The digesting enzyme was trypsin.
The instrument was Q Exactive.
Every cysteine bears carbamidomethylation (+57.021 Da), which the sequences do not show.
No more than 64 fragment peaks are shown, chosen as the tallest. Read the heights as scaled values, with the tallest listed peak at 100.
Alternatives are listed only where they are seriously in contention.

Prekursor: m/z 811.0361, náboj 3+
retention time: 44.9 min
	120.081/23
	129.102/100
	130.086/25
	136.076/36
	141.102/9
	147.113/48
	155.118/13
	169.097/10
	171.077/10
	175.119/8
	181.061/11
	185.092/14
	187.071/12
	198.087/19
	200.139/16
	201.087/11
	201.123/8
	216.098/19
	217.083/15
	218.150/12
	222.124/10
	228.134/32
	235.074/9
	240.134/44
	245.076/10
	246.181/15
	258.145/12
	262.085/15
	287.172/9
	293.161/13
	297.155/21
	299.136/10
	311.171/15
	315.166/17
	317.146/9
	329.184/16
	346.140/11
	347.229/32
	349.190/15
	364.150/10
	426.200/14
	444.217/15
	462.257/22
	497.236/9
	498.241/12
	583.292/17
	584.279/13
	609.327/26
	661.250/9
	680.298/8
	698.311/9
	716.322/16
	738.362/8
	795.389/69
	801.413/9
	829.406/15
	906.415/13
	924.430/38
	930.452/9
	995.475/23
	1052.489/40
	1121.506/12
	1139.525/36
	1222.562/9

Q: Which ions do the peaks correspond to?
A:
y1 147.11
y2 246.18
y3 347.23
y4 462.26
y5 609.33
y6 738.36
y7 795.39
y8 924.43
y9 995.48
y9 2+ 498.24
y10 1052.49
y11 1139.53
b2 258.15
b3 329.18
b8 716.32
b9 829.41
b10 930.45
y1-H2O 129.10
y1-NH3 130.09
y8-H2O 906.42
y11-H2O 1121.51
y12-CH4SO 1222.56
b2-H2O 240.13
b3-H2O 311.17
b4-H2O 426.20
b5-H2O 497.24
b8-H2O 698.31
a9 801.41
AD internal 187.07
TN-H2O internal 198.09
KA internal 200.14
AE internal 201.09
TV internal 201.12
TN internal 216.10
DT internal 217.08
GGI internal 228.13
M[Oxidation]S internal 235.07
NM[Oxidation] internal 262.09
TTN-H2O internal 299.14
KAD internal 315.17
TTN internal 317.15
FDT-H2O internal 346.14
FDT internal 364.15
imm. F 120.08

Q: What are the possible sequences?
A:
1. EKADASGGITTNM[Oxidation]SGAEGEFDTVK [99%]

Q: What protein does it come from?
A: Uncharacterized protein (TDE_2751, Q73J25), residues 276 to 299.

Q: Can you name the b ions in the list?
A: b2, b3, b8, b9 and b10.